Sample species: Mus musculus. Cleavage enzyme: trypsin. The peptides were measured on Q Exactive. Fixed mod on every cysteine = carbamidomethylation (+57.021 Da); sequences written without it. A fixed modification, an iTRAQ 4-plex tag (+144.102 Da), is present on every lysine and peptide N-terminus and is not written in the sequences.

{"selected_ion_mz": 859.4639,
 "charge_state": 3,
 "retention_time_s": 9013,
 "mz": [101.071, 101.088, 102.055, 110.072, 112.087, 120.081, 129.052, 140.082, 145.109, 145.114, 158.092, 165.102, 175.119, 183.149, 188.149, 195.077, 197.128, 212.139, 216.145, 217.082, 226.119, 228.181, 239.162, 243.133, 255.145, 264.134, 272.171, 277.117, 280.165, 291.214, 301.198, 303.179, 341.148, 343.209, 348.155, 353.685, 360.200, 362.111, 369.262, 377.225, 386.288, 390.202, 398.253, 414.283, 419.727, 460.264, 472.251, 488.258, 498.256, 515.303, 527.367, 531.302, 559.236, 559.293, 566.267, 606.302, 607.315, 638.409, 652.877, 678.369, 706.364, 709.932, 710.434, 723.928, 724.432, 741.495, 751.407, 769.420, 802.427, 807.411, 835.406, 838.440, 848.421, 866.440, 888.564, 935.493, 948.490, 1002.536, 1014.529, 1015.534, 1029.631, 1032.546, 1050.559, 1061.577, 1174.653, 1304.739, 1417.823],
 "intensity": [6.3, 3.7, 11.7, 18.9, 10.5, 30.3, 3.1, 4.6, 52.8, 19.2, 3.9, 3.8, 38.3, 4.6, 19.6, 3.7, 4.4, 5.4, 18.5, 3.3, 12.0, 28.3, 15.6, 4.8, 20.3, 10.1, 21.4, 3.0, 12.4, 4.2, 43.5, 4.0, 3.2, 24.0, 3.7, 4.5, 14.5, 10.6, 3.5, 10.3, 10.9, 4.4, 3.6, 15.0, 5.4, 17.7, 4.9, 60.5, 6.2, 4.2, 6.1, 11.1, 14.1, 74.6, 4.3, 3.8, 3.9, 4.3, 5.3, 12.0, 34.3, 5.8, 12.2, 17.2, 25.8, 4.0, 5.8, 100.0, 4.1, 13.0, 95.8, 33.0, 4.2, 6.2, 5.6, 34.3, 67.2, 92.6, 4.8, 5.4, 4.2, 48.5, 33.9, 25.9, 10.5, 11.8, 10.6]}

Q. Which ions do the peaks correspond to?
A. 101.071: Imm-Q, 102.055: Imm-E, 112.087: Imm-R-NH3, 120.081: Imm-F, 145.109: whole tag, 158.092: y1-NH3, 175.119: y1, 188.149: a1, 216.145: b1, 217.082: int SE, 243.133: int EL, 255.145: y2-NH3, 272.171: y2, 277.117: int FE, 303.179: b2, 343.209: y3, 348.155: int AFE, 360.200: b3, 362.111: int PPS[Phospho], 386.288: int LK, 390.202: int FEL, 419.727: y8-H3PO4 2+, 460.264: a4, 472.251: y4, 488.258: b4, 498.256: int PISEA, 531.302: a5, 559.293: b5, 652.877: y11-H3PO4 2+, 678.369: a6, 706.364: b6, 723.928: b11 2+, 724.432: b11 2+ iso1, 751.407: y7-H2O, 769.420: y7, 807.411: a7, 835.406: b7, 838.440: y8-H3PO4, 935.493: y9-H3PO4, 948.490: b8, 1032.546: y10-H3PO4, 1061.577: b9, 1174.653: b10, 1304.739: y11-H3PO4, 1417.823: y12-H3PO4

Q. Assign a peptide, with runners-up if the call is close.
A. ASGQAFELILKPPS[Phospho]PISEAPR
ID confidence: good, 85%
Alternative assignments: ASGQAFELILKPPSPIS[Phospho]EAPR [speculative, 15%]

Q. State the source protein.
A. Stathmin-2 (Stmn2, P55821), residues 49 to 69.

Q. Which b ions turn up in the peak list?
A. b1, b2, b3, b4, b5, b6, b7, b8, b9, b10 and b11.

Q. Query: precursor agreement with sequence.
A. Referenced to the computed m/z of 859.4624, the error is +1.7 ppm.

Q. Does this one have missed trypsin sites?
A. It has none.